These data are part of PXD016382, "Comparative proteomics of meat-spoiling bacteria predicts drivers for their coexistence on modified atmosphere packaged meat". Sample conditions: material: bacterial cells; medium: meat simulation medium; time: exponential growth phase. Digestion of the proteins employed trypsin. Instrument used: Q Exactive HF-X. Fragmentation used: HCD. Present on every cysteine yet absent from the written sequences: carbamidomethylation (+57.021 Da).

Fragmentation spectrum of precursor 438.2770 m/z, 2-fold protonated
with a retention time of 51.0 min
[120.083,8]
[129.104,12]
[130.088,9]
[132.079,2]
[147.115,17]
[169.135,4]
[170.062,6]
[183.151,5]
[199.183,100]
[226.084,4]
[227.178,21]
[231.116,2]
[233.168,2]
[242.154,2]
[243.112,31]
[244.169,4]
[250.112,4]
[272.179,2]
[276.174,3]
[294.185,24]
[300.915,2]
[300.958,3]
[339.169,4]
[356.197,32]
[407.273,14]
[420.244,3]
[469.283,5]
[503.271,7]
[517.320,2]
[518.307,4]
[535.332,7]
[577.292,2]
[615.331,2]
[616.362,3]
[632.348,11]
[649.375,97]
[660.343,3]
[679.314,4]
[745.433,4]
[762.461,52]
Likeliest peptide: LLNQLFK
Posterior probability: 0.99
Monoisotopic mass: 874.5276 Da
Bond coverage: 6 of 6
Order not shown by the fragments: none
Annotation: 120.083 is imm(F), 129.104 is y_1-H2O, 130.088 is y_1-NH3, 147.115 is y_1, 199.183 is a_2, 227.178 is b_2, 242.154 is internal-QL, 243.112 is internal-NQ, 276.174 is y_2-H2O, 294.185 is y_2, 356.197 is internal-LNQ, 407.273 is y_3, 469.283 is b_4, 503.271 is internal-NQLF, 517.320 is y_4-H2O, 518.307 is y_4-NH3, 535.332 is y_4, 632.348 is y_5-NH3, 649.375 is y_5, 745.433 is y_6-NH3, 762.461 is y_6